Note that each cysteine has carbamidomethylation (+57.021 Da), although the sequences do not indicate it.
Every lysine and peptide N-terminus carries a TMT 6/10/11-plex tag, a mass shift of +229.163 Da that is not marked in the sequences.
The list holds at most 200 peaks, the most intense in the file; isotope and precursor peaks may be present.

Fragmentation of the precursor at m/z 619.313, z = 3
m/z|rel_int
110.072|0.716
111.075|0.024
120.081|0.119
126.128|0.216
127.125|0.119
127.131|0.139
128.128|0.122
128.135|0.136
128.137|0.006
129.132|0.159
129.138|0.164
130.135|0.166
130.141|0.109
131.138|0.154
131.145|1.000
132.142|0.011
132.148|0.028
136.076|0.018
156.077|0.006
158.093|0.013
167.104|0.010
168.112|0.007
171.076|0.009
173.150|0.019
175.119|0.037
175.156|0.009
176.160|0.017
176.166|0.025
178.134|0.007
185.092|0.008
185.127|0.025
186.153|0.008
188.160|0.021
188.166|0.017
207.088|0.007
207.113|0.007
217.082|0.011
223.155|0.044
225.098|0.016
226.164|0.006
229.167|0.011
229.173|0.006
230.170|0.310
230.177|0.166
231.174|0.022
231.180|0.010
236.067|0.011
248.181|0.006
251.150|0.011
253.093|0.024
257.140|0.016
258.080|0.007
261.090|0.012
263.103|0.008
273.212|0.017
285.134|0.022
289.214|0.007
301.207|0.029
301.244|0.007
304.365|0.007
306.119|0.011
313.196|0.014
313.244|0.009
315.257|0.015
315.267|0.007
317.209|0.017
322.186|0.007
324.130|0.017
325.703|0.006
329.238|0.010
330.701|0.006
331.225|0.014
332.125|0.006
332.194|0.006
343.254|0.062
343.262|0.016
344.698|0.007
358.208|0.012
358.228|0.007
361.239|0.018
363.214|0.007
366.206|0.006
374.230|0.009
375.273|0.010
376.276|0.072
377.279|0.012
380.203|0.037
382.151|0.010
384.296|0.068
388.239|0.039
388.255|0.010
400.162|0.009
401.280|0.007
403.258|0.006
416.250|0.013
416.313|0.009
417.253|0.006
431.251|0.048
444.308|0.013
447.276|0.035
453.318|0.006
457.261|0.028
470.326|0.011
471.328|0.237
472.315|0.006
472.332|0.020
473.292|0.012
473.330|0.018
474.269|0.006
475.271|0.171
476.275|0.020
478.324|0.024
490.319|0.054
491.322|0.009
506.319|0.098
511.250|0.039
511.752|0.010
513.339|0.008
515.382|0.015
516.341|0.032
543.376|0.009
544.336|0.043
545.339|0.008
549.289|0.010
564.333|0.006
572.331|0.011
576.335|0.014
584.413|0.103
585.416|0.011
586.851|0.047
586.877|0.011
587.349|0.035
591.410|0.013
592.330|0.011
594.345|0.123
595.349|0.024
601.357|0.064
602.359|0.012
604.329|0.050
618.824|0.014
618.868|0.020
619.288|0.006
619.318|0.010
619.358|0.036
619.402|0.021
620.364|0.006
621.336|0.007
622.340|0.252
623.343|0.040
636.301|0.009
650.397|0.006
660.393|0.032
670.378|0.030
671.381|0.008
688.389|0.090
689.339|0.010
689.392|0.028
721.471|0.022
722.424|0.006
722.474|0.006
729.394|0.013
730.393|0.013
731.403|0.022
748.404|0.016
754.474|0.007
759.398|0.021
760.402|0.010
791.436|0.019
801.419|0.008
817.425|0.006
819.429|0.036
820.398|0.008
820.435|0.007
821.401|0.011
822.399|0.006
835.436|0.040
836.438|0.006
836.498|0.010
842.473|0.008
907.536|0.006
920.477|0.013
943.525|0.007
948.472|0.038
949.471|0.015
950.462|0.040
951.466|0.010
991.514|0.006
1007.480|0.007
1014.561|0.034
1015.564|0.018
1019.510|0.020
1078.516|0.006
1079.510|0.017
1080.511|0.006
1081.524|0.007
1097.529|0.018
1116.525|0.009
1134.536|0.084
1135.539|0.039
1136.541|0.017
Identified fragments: 376.276 = y1 | 490.319 = y2 | 748.404 = y4 | 835.436 = y5 | 950.462 = y6 | 1097.529 = y7 | 301.207 = b1 | 388.239 = b2 | 475.271 = b3 | 622.340 = b4 | 759.398 = b5 | 380.203 = b5 2+ | 511.250 = b7 2+ | 473.292 = y2-NH3 | 730.393 = y4-H2O | 817.425 = y5-H2O | 457.261 = b3-H2O | 604.329 = b4-H2O | 273.212 = a1 | 447.276 = a3 | 594.345 = a4 | 731.403 = a5 | 217.082 = internal SE | 257.140 = internal FH-CO | 263.103 = internal FD | 285.134 = internal FH | 400.162 = internal HFD | 110.072 = immonium H | 120.081 = immonium F | 230.170 = whole tag | 126.128 = tag reporter | 127.125 = tag reporter | 127.131 = tag reporter | 128.128 = tag reporter | 128.135 = tag reporter | 128.137 = tag reporter | 129.132 = tag reporter | 129.138 = tag reporter | 130.135 = tag reporter | 130.141 = tag reporter | 131.138 = tag reporter | 131.145 = tag reporter | 111.075 = immonium H isotope | 132.142 = tag reporter isotope | 132.148 = tag reporter isotope | 231.174 = whole tag isotope | 377.279 = y1 isotope | 476.275 = b3 isotope | 491.322 = y2 isotope | 511.752 = b7 2+ isotope | 595.349 = a4 isotope | 623.343 = b4 isotope | 760.402 = b5 isotope | 836.438 = y5 isotope | 951.466 = y6 isotope
Best candidate: ASSFHFDSEENK (almost certain, 99%)
Modified residues: only the fixed ones; Elemental formula: C76[13C]8H124N18[15N]2O27; Bond coverage: 10 of 11; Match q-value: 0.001; Source protein: Transmembrane 4 L6 family member 20 (TM4SF20, Q53R12); Protein's organism: Homo sapiens; Measured neutral mass: 1854.917 Da

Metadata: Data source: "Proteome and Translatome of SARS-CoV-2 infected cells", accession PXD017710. The biological source of the sample is Homo sapiens. Sample conditions: run type: fraction series; material: cells; fraction: 7. Digestion: trypsin. The instrument was Q Exactive HF, and the fragmentation method was HCD.